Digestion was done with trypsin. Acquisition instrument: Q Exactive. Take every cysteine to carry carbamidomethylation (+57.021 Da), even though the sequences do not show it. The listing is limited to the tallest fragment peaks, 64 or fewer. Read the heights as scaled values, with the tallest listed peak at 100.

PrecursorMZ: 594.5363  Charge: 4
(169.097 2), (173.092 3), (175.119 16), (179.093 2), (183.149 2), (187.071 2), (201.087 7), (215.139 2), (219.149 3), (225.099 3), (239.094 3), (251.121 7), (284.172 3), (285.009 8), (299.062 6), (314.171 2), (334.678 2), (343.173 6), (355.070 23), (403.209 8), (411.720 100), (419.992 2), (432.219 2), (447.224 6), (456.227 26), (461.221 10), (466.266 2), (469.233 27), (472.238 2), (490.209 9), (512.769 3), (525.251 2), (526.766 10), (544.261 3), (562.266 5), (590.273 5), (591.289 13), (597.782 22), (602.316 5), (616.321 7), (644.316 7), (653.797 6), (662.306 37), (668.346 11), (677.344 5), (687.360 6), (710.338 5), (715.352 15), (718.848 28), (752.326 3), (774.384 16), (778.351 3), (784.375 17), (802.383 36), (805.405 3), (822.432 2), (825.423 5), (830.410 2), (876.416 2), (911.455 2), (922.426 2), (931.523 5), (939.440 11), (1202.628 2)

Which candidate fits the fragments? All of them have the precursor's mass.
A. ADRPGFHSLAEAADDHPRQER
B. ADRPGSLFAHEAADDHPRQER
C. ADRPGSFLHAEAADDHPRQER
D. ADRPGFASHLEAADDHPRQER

D = ADRPGFASHLEAADDHPRQER. Number of matched b and y ions: 13 for A, 12 for B, 12 for C and 18 for D.

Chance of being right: 0.99
What each peak is: 173.092 -> int(EA-CO), 175.119 -> y1, 187.071 -> b2, 201.087 -> int(EA), 225.099 -> int(SH), 314.171 -> int(LEA), 334.678 -> y5-NH3++, 343.173 -> b3, 403.209 -> y6-NH3++, 411.720 -> y6++, 432.219 -> y3, 461.221 -> b9-H2O++, 469.233 -> y7++, 525.251 -> y13+++, 526.766 -> b10++, 562.266 -> y9++, 590.273 -> prec-NH3++++, 591.289 -> b11++, 597.782 -> y10++, 616.321 -> a6, 644.316 -> b6, 653.797 -> y11-NH3++, 662.306 -> y11++, 668.346 -> y5-NH3, 687.360 -> a7, 710.338 -> y12-NH3++, 715.352 -> b7, 718.848 -> y12++, 774.384 -> a8, 784.375 -> b8-H2O, 802.383 -> b8, 805.405 -> y6-NH3, 822.432 -> y6, 922.426 -> b9-NH3, 939.440 -> b9